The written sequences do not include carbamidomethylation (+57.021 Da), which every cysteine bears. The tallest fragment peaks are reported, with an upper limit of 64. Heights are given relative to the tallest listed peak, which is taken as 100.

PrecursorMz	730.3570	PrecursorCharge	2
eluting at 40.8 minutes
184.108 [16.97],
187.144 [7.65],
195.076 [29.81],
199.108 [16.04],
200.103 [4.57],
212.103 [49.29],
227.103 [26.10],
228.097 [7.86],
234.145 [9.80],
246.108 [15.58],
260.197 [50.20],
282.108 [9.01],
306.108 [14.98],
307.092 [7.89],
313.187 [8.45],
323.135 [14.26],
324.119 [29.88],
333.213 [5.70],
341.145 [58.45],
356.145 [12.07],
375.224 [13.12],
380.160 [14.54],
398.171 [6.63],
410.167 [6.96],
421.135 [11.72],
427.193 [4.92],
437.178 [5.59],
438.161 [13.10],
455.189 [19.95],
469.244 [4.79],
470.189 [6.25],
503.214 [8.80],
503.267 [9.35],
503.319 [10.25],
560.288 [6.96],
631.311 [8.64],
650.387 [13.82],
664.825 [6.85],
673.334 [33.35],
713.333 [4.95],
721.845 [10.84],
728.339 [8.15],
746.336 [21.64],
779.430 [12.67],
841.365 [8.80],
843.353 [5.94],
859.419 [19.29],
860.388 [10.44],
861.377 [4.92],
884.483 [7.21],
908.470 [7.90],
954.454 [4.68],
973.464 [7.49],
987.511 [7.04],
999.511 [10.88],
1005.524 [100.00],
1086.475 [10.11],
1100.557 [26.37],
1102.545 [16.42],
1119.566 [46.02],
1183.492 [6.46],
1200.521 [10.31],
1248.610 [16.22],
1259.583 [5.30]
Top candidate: NPENPEEFKDIK [very high]
Mods: none
Elemental formula: C64H98N16O23
Mass error: +0.3 ppm
Intensity explained: 73%
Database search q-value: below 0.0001
Measured neutral mass: 1458.699 Da
What each peak is: 184.108 [a2+] | 195.076 [b2-NH3+] | 199.108 [internal PE-CO] | 212.103 [b2+] | 227.103 [internal PE] | 260.197 [y2+] | 323.135 [b3-H2O+] | 324.119 [b3-NH3+] | 341.145 [b3+] | 356.145 [internal PEE] | 375.224 [y3+] | 427.193 [a4+] | 437.178 [b4-H2O+] | 438.161 [b4-NH3+] | 455.189 [b4+] | 470.189 [internal ENPE] | 503.214 [internal PEEF] | 503.267 [y8++] | 503.319 [y4+] | 560.288 [y9++] | 631.311 [internal PEEFK] | 650.387 [y5+] | 664.825 [y11-NH3++] | 673.334 [y11++] | 721.845 [precursor-NH3++] | 746.336 [internal PEEFKD] | 779.430 [y6+] | 908.470 [y7+] | 987.511 [y8-H2O+] | 1005.524 [y8+] | 1102.545 [y9-NH3+] | 1119.566 [y9+] | 1183.492 [b10-NH3+] | 1200.521 [b10+] | 1248.610 [y10+]
Further peaks fit a co-eluting peptide: SGTITDSDTAHIIK/2 at m/z 729.87, with 246.108 [b3+] | 884.483 [y8+] | 999.511 [y9+] | 1086.475 [b11+] | 1100.557 [y10+]

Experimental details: The sample under study is from Entamoeba histolytica HM-1:IMSS. Recorded for this sample: strain: HM-1:IMSS; material: trophozoites; genotype: empty vector (pEhEx-HA mock); treatment: DSP crosslinking; medium: BIS medium; extract: anti-HA co-immunoprecipitation eluate. Protein cleavage by trypsin. These spectra were measured on Orbitrap Fusion Lumos.